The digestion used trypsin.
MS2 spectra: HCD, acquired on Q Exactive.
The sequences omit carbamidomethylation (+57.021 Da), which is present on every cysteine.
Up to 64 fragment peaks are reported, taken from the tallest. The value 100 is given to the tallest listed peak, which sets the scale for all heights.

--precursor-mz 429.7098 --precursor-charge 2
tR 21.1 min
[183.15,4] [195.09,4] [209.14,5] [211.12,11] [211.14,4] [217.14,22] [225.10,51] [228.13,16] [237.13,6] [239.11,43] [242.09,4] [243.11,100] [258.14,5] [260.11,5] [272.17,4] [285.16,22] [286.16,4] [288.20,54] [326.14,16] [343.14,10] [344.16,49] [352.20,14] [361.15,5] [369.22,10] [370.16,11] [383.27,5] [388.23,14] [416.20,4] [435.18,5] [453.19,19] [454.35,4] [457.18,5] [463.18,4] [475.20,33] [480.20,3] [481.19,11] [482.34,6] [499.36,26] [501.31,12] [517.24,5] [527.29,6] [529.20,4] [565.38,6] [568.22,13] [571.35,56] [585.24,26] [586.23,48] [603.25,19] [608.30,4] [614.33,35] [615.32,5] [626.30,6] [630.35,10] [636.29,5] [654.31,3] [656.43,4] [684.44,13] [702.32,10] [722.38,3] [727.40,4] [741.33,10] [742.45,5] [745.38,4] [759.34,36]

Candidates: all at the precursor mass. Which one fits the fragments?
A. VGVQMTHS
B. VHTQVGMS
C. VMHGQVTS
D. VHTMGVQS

A, which is VGVQMTHS. For the b and y ions, the match counts are 6 for A, 2 for B, 1 for C and 2 for D.

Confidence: 0.99
Peak identities:
mz,ion
243.11,y2 +HS
344.16,y3 +T
475.20,y4 +M
603.25,y5 +Q
702.32,y6 +V
759.34,y7 +G
225.10,y2-H2O
326.14,y3-H2O
457.18,y4-H2O
585.24,y5-H2O
586.23,y5-NH3
741.33,y7-H2O
211.12,int. TH-CO
228.13,int. VQ
239.11,int. TH
260.11,int. QM
285.16,int. GVQ
343.14,int. QMT-H2O
361.15,int. QMT
370.16,int. MTH
416.20,int. GVQM